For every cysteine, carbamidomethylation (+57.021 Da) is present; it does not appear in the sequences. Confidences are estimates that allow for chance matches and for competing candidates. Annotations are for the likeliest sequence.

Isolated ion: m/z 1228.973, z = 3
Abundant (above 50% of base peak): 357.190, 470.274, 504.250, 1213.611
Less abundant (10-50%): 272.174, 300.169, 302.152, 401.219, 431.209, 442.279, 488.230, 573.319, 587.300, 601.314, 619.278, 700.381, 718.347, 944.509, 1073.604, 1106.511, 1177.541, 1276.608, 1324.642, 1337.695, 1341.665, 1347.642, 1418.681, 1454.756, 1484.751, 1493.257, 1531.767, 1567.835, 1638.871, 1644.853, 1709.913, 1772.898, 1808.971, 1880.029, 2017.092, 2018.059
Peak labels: {"y(5)": 504.25, "y(6)": 619.28, "y(7)": 718.35, "y(9)": 944.51, "y(12)": 1213.61, "y(13)": 1341.67, "y(14)": 1454.76, "y(15)": 1567.84, "y(16)": 1638.87, "y(17)": 1709.91, "y(18)": 1808.97, "y(19)": 1880.03, "y(20)": 2017.09, "y(30)(2+)": 1493.26, "b(3)": 357.19, "b(4)": 470.27, "b(5)": 601.31, "b(6)": 700.38, "y(13)-NH3": 1324.64, "y(30)-NH3(2+)": 1484.75, "a(4)": 442.28, "a(5)": 573.32, "int. WI-CO": 272.17, "int. WI": 300.17, "int. WIM": 431.21}
Proposed sequence: AVWIMVPSGAPTEETVHAVAALLQPGDIIVDGGNTR (90%)
Calculated monoisotopic mass: 3683.8981 Da | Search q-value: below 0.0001 | Source protein: 6-phosphogluconate dehydrogenase (Decarboxylating) (gnd, A0A0K2GAZ1) | Organism: Nitrospira moscoviensis | Order not shown by the fragments: A1-W3, P7-V16, P25-D27, G32-R36

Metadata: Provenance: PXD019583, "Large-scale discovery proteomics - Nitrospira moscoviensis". Species of origin: Nitrospira moscoviensis. Recorded for this sample: run type: fraction series; strain: M-1; genome: NZ_CP011801.1; material: cells; medium: NOB mineral salts medium with nitrite; setting: membrane bioreactor, steady state; extract: soluble protein fraction, high pH reversed-phase fractionated; fraction: high pH fraction 8. Proteins were proteolysed with trypsin. The instrument in this experiment was Q Exactive.